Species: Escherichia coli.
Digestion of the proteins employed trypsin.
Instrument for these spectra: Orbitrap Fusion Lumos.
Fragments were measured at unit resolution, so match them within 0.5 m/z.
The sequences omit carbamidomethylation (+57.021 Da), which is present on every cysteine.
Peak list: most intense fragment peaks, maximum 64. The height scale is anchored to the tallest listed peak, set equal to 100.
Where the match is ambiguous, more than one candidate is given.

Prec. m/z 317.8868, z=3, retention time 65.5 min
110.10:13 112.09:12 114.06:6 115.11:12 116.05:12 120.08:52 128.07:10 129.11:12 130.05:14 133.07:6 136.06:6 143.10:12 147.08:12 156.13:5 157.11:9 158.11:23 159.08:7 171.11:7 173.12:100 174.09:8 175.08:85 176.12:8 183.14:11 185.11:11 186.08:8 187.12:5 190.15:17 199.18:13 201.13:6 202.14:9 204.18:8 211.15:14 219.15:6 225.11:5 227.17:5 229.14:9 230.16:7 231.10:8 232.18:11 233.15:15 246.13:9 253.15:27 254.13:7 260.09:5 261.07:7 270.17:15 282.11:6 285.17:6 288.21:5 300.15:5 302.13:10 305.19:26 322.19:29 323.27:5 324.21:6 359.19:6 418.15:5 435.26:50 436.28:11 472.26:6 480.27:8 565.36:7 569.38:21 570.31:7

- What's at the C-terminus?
  Residue: arginine (R).

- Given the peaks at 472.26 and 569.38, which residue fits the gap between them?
  Difference 97.12, in line with proline (P) (residue mass 97.05).

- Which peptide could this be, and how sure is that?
  LIRPLLAR, probability 98%

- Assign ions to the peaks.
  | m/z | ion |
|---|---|
| 175.08 | y1 |
| 246.13 | y2 |
| 359.19 | y3 |
| 472.26 | y4 |
| 569.38 | y5 |
| 285.17 | y5++ |
| 227.17 | b2 |
| 480.27 | b4 |
| 157.11 | y1-H2O |
| 158.11 | y1-NH3 |
| 229.14 | y2-NH3 |
| 199.18 | a2 |
| 570.31 | y5 isotope |

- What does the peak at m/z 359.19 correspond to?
  It is y3 at m/z 359.19: the last 3 residues (LAR), charge 1+.

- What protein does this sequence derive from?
  tRNA(Ile)-lysidine synthase (tilS, Q8X8W8), residues 151 to 158.

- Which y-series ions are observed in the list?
  y1, y2, y3, y4 and y5.